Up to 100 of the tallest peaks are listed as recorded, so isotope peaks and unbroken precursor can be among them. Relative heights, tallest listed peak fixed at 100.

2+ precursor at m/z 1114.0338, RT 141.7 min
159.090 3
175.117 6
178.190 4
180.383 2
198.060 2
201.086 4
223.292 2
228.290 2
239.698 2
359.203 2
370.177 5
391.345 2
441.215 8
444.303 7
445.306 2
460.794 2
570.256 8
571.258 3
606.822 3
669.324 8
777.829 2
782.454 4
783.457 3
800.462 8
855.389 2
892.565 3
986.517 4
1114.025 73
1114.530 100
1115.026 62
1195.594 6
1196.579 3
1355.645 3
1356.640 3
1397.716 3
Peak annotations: y1 at 175.117; y3 at 444.303; y6 at 800.462; y8 at 986.517; y10++ at 606.822; b3 at 370.177; b4 at 441.215; b5 at 570.256; b6 at 669.324; b7 at 855.389; y6-H2O at 782.454; y10-NH3 at 1195.594; y11-NH3 at 1355.645; precursor++ at 1114.025; internal AE at 201.086; immonium W at 159.090; y3 13C at 445.306; b5 13C at 571.258; y6-H2O 13C at 783.457; precursor++ 13C at 1114.530; precursor++ 13C2 at 1115.026; y11-NH3 13C at 1356.640
Leading candidate: C(+39.99)LIAEVWC(+57.02)PEADLQDLRR [tentative, 40%] or something unlisted [tentative, 60%]
Observed mass: 2226.053 Da

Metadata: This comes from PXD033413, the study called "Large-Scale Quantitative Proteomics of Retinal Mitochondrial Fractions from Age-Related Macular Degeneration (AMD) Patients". Species of origin: Homo sapiens. Experimental condition: material: retinal pigment epithelium, organelle-enriched fraction; clinical group: early AMD (Minnesota Grading System stage 2). Peptides were produced with trypsin as the protease. The peptides were measured on Orbitrap Fusion Lumos.